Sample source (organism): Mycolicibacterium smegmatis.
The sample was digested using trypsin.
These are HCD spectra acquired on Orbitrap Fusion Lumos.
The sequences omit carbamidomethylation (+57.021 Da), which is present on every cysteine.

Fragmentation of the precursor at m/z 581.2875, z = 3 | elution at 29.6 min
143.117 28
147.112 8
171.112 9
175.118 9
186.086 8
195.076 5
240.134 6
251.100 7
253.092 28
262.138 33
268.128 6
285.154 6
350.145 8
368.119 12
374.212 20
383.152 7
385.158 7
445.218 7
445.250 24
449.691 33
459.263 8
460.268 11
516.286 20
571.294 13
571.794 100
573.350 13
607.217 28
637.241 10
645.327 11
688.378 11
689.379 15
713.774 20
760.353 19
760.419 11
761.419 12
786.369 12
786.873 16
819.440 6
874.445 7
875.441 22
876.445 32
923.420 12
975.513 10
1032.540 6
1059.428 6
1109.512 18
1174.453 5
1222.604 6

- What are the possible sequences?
  AVPDHLSVYDEAAAQR
Reliability: 0.99
Lower-ranked matches: -

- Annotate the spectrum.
  a2 143.117
y4 445.250
y3 374.212
y5 516.286
y7 760.353
y10 1109.512
y14 2+ 13C 786.873
y14 2+ 786.369
y8 923.420
y6 645.327
b2 171.112
y1 175.118
internal PDH 350.145
b8 819.440
y11 1222.604

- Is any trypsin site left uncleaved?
  None were missed.

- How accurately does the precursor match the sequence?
  The error is -1.4 ppm, given a calculated m/z of 581.2883.

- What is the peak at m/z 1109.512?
  Identity of m/z 1109.512: y10 - the last 10 residues (SVYDEAAAQR), charge 1+.